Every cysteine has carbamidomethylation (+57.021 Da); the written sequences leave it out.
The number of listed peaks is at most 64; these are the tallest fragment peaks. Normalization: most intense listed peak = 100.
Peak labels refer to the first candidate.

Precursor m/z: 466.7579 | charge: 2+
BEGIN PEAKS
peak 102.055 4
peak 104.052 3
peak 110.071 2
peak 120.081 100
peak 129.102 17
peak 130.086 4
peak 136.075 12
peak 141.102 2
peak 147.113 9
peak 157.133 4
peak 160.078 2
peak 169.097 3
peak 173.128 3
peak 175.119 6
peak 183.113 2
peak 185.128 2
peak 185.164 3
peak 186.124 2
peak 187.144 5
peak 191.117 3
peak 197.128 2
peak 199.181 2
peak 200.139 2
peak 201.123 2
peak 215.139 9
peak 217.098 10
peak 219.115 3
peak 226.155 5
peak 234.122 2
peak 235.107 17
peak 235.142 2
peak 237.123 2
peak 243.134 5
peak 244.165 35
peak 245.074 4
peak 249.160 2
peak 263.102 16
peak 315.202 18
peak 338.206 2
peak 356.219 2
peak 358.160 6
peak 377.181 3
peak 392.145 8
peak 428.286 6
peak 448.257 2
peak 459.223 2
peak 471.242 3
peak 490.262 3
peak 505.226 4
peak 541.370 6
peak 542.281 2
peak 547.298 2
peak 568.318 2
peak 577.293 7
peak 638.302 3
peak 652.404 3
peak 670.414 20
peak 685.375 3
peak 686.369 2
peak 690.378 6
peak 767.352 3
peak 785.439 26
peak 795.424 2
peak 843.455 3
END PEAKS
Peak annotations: y(1) +K 147.113, y(2) +P 244.165, y(3) +A 315.202, y(4) +I 428.286, y(5) +L 541.370, y(6) +E 670.414, y(7) +D 785.439, b(2) +FD 263.102, b(3) +E 392.145, b(4) +L 505.226, y(1)-H2O 129.102, y(1)-NH3 130.086, y(2)-H2O 226.155, y(6)-H2O 652.404, a(2) 235.107, AP-CO internal 141.102, IA-CO internal 157.133, AP internal 169.097, IA internal 185.128, EL-CO internal 215.139, EL internal 243.134, DE internal 245.074, ELI-H2O internal 338.206, ELI internal 356.219, DEL internal 358.160, DELI internal 471.242, imm. E 102.055, imm. F 120.081
Top hit: FDELIAPK (prob. 0.99)
Modifications: none
Formula: C44H69N9O13
Theoretical neutral mass: 931.5015 Da
Precursor mass error: -0.3 ppm
Matched intensity: 75%
Bond coverage: 7 of 7
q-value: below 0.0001
Observed mass: 931.501 Da

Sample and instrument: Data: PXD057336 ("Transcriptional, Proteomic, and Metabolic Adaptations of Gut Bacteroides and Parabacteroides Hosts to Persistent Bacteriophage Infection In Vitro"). Enzyme: trypsin. Note that the data were acquired on Orbitrap Exploris 480 with HCD fragmentation.